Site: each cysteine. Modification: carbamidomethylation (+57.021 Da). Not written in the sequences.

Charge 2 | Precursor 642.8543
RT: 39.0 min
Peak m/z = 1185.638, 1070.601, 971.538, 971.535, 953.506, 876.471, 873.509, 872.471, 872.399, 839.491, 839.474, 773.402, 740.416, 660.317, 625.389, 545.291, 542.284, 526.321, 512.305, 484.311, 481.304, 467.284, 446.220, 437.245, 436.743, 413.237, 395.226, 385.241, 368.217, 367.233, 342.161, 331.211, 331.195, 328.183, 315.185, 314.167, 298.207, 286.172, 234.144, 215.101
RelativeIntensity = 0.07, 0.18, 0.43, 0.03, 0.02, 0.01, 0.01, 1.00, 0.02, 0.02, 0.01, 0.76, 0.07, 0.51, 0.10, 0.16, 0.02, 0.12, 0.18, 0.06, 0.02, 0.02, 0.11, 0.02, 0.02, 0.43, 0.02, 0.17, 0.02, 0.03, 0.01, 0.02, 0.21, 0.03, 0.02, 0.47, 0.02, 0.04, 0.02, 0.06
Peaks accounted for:
* 234.144 = y2+ +SK
* 331.195 = y3+ +P
* 446.220 = y4+ +D
* 545.291 = y5+ +V
* 660.317 = y6+ +D
* 773.402 = y7+ +L
* 872.471 = y8+ +V
* 436.743 = y8++
* 971.538 = y9+ +V
* 1070.601 = y10+ +V
* 1185.638 = y11+ +D
* 215.101 = b2+ +VD
* 314.167 = b3+ +V
* 413.237 = b4+ +V
* 512.305 = b5+ +V
* 625.389 = b6+ +L
* 740.416 = b7+ +D
* 839.491 = b8+ +V
* 395.226 = b4-H2O+
* 286.172 = a3+
* 385.241 = a4+
* 484.311 = a5+
* 328.183 = internal-VLD
Peptide call: VDVVVLDVDPSK
Confidence: almost certain, 99%
Modified residues: none
Theoretical neutral mass: 1283.6973 Da
Precursor mass error: -2.5 ppm
Cleavages seen: 10 of 11
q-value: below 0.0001
Source protein: 30S ribosomal protein S1 (CCNA_03702, A0A0H3CCW5)
Neutral mass: 1283.694 Da
Termini: one end was not made by the enzyme
Stretches of unproven order: S11-K12

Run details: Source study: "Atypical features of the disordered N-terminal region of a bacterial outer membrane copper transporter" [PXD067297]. The sample was obtained from Caulobacter vibrioides NA1000. Periplasmic/OM extraction with Zwittergent, FASP digestion with trypsin or trypsin/Glu-C, nanoElute C18 column, timsTOF Pro PASEF, Mascot search. Experimental condition: strain: NA1000; medium: PYE. Protein cleavage by trypsin. The data come from timsTOF Pro.